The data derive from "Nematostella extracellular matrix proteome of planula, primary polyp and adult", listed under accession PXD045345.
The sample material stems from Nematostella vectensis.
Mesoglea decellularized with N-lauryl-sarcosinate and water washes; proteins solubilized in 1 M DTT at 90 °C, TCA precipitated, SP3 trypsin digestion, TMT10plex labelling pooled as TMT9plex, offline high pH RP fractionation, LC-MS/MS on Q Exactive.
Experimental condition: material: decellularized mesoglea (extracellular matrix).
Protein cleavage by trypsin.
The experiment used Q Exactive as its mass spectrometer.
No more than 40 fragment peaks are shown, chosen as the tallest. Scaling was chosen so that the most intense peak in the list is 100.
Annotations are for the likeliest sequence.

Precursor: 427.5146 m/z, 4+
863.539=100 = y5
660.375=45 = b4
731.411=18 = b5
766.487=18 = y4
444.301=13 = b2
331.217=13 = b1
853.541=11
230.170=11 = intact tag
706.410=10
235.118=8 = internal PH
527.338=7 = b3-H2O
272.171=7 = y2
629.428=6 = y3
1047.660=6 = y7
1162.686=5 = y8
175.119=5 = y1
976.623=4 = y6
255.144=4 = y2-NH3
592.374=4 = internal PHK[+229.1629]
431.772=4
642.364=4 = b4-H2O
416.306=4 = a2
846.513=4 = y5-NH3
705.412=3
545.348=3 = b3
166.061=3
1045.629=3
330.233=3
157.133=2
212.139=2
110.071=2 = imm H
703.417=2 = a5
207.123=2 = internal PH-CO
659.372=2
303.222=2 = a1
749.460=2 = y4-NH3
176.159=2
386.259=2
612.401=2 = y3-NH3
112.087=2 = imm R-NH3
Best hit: [+229.1629]-TLTDALPHK[+229.1629]PR
Est. probability: 0.99
Other possibilities: none found
Mods: a TMT 6/10/11-plex tag on the N-terminus and a TMT 6/10/11-plex tag on K9; Chemical formula: C71[13C]8H133N19[15N]2O20; Calculated monoisotopic mass: 1706.0245 Da; Backbone bonds with an ion: 10 of 10; Source protein: Integrin alpha-2 domain-containing protein (NEMVEDRAFT_v1g238305, A7RHH6); Position in protein: 577-587; Taxon: Nematostella vectensis; Neutral mass: 1706.029 Da; Order taken from the database: none